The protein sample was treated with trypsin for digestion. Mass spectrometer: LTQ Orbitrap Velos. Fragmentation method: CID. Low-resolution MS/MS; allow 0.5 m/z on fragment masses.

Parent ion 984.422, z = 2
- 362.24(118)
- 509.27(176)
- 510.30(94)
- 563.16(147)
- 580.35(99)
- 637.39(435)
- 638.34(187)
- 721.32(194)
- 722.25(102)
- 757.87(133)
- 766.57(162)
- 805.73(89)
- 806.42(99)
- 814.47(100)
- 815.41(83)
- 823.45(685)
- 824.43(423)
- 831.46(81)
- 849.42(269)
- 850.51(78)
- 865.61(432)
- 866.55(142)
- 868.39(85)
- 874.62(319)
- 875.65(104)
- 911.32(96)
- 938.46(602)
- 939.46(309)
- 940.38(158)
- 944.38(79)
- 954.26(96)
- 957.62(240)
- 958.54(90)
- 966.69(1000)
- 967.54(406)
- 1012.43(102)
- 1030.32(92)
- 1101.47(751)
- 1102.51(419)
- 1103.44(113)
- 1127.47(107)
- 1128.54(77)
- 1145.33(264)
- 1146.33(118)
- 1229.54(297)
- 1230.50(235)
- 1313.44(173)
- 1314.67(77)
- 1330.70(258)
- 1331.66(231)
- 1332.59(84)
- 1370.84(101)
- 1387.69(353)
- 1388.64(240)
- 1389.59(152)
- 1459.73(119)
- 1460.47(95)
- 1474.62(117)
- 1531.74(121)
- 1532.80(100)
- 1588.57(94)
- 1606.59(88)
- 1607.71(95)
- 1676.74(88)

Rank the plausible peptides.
{"GYTDGSGTQYDWGAFSAGK": 0.99}

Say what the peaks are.
- 1101.47: y10
- 823.45: y8
- 938.46: y9
- 637.39: y7
- 865.61: y17-H2O 2+
- 824.43: y8 isotope
- 1102.51: y10 isotope
- 1387.69: y13
- 874.62: y17 2+
- 939.46: y9 isotope
- 1229.54: y11
- 849.42: b9-H2O
- 1145.33: b11
- 1330.70: y12
- 1230.50: y11 isotope
- 721.32: b8-H2O
- 509.27: y5
- 766.57: y15 2+
- 563.16: b6-H2O
- 1531.74: y15
- 1459.73: b14
- 1146.33: b11 isotope
- 362.24: y4
- 1474.62: y14
- 1127.47: b11-H2O
- 722.25: b8-H2O isotope
- 1012.43: b10-H2O
- 1532.80: y15 isotope
- 580.35: y6
- 806.42: y8-NH3
- 1607.71: b15 isotope
- 1588.57: b15-H2O
- 1030.32: b10
- 1606.59: b15
- 1676.74: b16-NH3

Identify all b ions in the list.
b10, b11, b14 and b15.

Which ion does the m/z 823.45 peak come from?
m/z 823.45 represents y8, namely the last 8 residues (WGAFSAGK), charge 1+.

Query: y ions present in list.
y4, y5, y6, y7, y8, y9, y10, y11, y12, y13, y14, y15 and y17.